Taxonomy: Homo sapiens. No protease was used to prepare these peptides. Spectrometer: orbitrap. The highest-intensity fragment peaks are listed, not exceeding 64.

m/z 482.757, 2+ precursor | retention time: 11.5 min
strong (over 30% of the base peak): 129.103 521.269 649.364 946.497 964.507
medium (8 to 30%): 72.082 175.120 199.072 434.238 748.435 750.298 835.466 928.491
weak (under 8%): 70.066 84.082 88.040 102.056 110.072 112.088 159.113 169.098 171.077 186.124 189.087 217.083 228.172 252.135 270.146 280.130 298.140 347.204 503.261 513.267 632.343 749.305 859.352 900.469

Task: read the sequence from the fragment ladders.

The neutral mass is 963.499 Da for the 2+ precursor at m/z 482.757.

Beginning at water plus a proton (19.018), read the y ions from the C-terminus:
y1 175.120: +156.102 = R
y3 347.204: +172.084 = a gap consistent with A + T
y4 434.238: +87.034 = S
y5 521.269: +87.031 = S
y6 649.364: +128.095 = K
y7 748.435: +99.071 = V
y8 835.466: +87.031 = S
Remaining mass between the last y ion and MH+: 129.04 = E

Combined: ESVKSS(172.084 Da)R. These steps give only the mass of each gap.

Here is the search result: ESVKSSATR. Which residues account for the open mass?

AT accounts for the 172.084 gap (calc. 172.085).
The whole peptide comes to 963.499 Da, against 963.499 measured.

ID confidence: confident
Annotation: 72.082 V immonium; 84.082 K-NH3 immonium; 102.056 a1; 112.088 R-NH3 immonium; 175.120 y1; 189.087 a2; 199.072 b2-H2O; 217.083 b2; 228.172 int(VK); 252.135 y5-H2O²⁺; 298.140 b3-H2O; 347.204 y3; 434.238 y4; 503.261 y5-H2O; 513.267 b5-H2O; 521.269 y5; 632.343 y6-NH3; 649.364 y6; 748.435 y7; 835.466 y8; 964.507 precursor